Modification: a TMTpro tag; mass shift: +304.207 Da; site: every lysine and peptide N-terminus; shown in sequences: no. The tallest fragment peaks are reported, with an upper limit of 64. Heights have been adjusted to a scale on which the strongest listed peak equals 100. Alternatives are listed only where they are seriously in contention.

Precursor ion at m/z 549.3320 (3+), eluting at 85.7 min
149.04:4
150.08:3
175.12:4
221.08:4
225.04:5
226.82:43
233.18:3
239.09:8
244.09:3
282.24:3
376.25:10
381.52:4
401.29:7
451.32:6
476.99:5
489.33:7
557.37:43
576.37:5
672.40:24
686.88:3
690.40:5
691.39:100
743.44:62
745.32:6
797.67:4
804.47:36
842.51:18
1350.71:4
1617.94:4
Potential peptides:
- AISDLVADGVLIR - firm
Share of listed intensity explained: 74%
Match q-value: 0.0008
Observed mass: 1644.974 Da
Stretches of unproven order: G9-V10
What each peak is: y(1) 175.12, ADG internal 244.09, b(1) 376.25, y(3) 401.29, b(2) 489.33, y(5) 557.37, b(3) 576.37, y(6) 672.40, b(4) 691.39, y(7) 743.44, b(5) 804.47, y(8) 842.51

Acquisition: Digested with trypsin. Instrument of acquisition: Orbitrap Fusion Lumos.